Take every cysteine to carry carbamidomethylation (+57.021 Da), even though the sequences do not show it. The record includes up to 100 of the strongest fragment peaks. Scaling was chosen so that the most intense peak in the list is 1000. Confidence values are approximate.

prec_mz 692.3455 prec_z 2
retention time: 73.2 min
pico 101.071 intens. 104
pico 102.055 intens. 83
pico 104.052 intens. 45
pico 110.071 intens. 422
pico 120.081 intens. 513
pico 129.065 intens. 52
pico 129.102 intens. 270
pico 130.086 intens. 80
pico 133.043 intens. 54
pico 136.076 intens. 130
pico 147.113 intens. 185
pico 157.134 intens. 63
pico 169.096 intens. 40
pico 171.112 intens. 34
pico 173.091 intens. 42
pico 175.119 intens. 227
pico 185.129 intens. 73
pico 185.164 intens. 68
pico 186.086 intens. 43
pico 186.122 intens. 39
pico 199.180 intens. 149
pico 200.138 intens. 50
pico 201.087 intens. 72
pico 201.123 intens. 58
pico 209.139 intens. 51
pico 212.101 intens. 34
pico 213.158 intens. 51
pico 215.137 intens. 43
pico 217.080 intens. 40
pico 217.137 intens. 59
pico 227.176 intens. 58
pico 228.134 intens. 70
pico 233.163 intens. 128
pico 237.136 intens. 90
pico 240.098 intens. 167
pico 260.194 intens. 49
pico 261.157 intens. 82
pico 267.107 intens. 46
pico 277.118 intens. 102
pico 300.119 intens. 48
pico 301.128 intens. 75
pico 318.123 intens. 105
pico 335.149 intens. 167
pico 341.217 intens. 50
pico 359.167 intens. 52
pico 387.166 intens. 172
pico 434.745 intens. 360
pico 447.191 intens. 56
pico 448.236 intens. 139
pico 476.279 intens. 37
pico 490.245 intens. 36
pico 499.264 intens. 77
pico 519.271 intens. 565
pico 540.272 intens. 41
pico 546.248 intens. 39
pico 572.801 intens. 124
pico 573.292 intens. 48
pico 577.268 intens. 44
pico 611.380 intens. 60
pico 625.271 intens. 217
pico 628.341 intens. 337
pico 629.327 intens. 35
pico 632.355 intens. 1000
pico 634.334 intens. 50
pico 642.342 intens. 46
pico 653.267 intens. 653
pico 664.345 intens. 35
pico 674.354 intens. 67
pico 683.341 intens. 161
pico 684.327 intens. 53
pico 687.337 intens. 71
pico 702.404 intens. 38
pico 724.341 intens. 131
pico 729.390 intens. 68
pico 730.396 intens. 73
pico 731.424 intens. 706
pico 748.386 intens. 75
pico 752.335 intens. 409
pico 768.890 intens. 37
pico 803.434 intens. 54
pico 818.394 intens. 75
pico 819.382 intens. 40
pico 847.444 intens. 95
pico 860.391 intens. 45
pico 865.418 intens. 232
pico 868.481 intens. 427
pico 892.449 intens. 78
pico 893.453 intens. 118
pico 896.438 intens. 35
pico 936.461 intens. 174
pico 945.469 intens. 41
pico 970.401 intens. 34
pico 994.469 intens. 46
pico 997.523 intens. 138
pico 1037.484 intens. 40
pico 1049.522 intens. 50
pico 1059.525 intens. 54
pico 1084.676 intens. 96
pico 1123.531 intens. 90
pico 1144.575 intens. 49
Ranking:
#1 [-17.0265]-QQFEHVIAICR (0.75)
#2 [-17.0265]-QQFEHVIALCR (0.25)
The sequence fits with Ile and with Leu.
Measured neutral mass: 1382.676 Da
What each peak is, assuming the first: immonium Q at 101.071, immonium E at 102.055, immonium H at 110.071, immonium F at 120.081, immonium C(cam) at 133.043, internal IA-CO at 157.134, y1 at 175.119, internal IA at 185.129, internal VI-CO at 185.164, internal HV-CO at 209.139, a2 at 212.101, internal VI at 213.158, internal HV at 237.136, b2 at 240.098, internal EH at 267.107, internal FE at 277.118, y2-NH3 at 318.123, y2 at 335.149, a3 at 359.167, b3 at 387.166, y7²⁺ at 434.745, y3 at 448.236, y8²⁺ at 499.264, y4 at 519.271, y9²⁺ at 572.801, a5 at 625.271, y5 at 632.355, b5 at 653.267, parent-H2O²⁺ at 683.341, a6 at 724.341, y6 at 731.424, b6 at 752.335, b7 at 865.418, y7 at 868.481, b8 at 936.461, y8 at 997.523

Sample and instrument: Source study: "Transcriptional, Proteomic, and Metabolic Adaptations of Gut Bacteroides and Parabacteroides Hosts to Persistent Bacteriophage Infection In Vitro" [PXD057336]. Digestion enzyme: trypsin. Fragmentation was carried out by HCD, with Orbitrap Exploris 480 as the instrument.